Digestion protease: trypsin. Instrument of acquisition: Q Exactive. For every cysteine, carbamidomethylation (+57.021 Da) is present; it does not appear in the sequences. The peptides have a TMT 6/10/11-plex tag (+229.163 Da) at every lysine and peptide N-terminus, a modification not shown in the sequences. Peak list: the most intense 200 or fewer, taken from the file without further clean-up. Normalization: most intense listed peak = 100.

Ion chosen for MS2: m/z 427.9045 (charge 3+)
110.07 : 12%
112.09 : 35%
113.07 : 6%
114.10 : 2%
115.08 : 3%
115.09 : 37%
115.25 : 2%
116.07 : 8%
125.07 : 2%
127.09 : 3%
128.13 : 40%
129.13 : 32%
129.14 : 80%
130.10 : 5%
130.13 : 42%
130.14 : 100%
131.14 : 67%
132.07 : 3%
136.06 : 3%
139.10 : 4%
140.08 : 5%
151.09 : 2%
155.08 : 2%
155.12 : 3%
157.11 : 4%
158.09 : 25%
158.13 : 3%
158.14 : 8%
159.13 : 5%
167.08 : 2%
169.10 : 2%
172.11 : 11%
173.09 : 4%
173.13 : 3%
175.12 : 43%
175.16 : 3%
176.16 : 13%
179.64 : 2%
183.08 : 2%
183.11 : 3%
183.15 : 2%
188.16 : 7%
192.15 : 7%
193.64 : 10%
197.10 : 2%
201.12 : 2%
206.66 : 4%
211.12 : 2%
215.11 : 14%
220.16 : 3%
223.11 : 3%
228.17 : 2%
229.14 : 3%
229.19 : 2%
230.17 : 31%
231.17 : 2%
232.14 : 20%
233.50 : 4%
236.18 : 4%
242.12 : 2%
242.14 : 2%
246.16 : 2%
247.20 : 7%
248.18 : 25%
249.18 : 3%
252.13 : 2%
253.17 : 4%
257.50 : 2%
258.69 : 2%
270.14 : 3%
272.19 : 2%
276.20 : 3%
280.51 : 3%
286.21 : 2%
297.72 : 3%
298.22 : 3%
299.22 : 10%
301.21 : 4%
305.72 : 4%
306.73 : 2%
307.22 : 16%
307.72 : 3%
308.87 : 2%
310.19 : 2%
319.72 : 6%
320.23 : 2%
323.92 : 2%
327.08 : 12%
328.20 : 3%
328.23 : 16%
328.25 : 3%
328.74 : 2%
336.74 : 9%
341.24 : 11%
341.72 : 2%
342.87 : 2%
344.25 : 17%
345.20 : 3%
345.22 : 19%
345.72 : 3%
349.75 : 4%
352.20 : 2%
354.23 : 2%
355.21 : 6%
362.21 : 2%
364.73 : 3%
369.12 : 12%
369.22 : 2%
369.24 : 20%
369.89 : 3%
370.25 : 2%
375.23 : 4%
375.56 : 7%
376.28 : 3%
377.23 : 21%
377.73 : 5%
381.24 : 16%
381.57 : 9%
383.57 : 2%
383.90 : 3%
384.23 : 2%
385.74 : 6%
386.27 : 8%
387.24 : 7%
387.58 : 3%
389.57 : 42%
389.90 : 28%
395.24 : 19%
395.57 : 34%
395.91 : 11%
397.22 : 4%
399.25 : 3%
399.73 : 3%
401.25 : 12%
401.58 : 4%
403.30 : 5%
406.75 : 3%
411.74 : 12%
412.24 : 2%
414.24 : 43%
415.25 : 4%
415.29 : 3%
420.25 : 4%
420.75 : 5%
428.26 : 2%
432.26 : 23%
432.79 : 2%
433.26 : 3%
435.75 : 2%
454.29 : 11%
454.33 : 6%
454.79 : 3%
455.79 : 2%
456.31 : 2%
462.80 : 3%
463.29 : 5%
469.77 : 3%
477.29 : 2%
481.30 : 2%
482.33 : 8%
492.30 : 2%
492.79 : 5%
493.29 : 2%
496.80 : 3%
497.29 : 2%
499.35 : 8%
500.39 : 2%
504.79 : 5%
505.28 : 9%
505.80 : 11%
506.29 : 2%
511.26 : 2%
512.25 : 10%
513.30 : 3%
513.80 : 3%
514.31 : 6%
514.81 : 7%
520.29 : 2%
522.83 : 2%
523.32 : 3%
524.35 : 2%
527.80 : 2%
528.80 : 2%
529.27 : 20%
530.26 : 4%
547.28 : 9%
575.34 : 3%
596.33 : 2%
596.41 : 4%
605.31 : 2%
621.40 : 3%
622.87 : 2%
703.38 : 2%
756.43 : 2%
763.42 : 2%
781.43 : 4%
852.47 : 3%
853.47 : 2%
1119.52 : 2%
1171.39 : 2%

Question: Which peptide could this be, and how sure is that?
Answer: RLRDS[+79.9663]LGR
Confidence: 0.99

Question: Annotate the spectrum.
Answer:
175.12: y1 +R
232.14: y2 +G
345.22: y3 +L
386.27: b1 +R
193.64: b1 2+
499.35: b2 +L
328.23: b3 2+ +R
385.74: b4 2+ +D
157.11: y1-H2O
158.09: y1-NH3
215.11: y2-NH3
328.20: y3-NH3
414.24: y4-H3PO4
529.27: y5-H3PO4
399.73: y7-H3PO4 2+
482.33: b2-NH3
319.72: b3-NH3 2+
377.23: b4-NH3 2+
420.25: b5-H3PO4 2+
395.24: precursor-H3PO4 3+
112.09: imm(R-NH3)
230.17: whole tag
128.13: reporter ion
129.13: reporter ion
129.14: reporter ion
130.13: reporter ion
130.14: reporter ion
131.14: reporter ion
231.17: whole tag isotope
377.73: b4-NH3 2+ isotope
415.25: y4-H3PO4 isotope

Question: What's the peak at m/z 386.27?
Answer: The peak at m/z 386.27 comes from b1, that is, the first residue (R), charge 1+.

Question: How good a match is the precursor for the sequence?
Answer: Expected m/z 427.9045; deviation 0.0 ppm.